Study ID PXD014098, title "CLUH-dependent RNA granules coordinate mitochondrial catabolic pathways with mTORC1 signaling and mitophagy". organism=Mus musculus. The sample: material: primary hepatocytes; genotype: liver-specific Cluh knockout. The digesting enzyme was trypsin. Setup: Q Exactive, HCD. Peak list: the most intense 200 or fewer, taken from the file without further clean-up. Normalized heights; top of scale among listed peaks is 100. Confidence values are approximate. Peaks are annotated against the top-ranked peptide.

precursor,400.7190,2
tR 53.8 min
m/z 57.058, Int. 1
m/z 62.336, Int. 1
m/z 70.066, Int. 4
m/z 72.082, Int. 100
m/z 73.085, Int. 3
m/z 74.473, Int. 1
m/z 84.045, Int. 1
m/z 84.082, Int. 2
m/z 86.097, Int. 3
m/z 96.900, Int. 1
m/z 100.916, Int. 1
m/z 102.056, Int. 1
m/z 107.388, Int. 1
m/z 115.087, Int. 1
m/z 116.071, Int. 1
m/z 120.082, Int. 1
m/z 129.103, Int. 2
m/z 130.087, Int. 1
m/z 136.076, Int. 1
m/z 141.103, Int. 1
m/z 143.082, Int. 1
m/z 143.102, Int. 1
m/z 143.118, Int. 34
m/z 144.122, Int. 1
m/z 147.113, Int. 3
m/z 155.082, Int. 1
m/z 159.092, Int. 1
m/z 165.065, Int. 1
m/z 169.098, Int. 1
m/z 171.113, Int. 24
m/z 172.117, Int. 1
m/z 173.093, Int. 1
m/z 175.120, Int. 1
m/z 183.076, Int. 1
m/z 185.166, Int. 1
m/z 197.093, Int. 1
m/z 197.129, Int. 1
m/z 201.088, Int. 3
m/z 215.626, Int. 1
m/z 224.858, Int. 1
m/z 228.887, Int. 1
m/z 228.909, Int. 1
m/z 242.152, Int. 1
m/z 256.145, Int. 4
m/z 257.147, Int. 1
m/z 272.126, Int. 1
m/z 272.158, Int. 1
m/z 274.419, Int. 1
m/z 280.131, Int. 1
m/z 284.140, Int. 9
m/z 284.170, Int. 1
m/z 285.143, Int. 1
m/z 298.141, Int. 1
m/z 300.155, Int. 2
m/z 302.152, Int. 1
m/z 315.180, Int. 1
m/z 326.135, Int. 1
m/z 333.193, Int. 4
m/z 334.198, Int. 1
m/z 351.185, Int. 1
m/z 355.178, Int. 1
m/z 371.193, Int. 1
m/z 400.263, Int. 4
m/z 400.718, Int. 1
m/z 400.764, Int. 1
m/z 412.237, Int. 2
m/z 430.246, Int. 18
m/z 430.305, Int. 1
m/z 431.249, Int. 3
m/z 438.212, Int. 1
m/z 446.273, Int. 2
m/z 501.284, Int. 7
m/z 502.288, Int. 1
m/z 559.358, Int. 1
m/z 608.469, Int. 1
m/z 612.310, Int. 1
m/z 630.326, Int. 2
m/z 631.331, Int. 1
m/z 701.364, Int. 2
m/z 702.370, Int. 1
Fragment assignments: y1 +K (147.113); y2 +W (333.193); y3 +P (430.246); y4 +A (501.284); y5 +Q[+0.9840] (630.326); y6 +A (701.364); y6²⁺ (351.185); b2 +VA (171.113); b3 +Q[+0.9840] (300.155); b4 +A (371.193); y1-H2O (129.103); y1-NH3 (130.087); y2-H2O (315.180); y3-H2O (412.237); a2 (143.118); a3 (272.158); prec²⁺ (400.718); internal AP-CO (141.103); internal AP (169.098); internal AQ[+0.9840]-CO (173.093); internal AQ[+0.9840] (201.088); internal PW-CO (256.145); internal AQ[+0.9840]A (272.126); internal PW (284.140); internal Q[+0.9840]AP (298.141); internal APW (355.178); immonium P (70.066); immonium V (72.082); immonium K-NH3 (84.082); immonium W (159.092); immonium V isotope (73.085); a2 isotope (144.122); b2 isotope (172.117); internal PW-CO isotope (257.147); internal PW isotope (285.143); y2 isotope (334.198); y3 isotope (431.249); y4 isotope (502.288); y5 isotope (631.331); y6 isotope (702.370)
Peptide matches:
#1 VAQ[+0.9840]APWK	almost certain, 99%
Modified residues: deamidation on Q3 | Calculated monoisotopic mass: 799.4228 Da | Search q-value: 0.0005 | Protein: Carbamoyl-phosphate synthase [ammonia], mitochondrial (Cps1, Q8C196) | Observed mass: 799.423 Da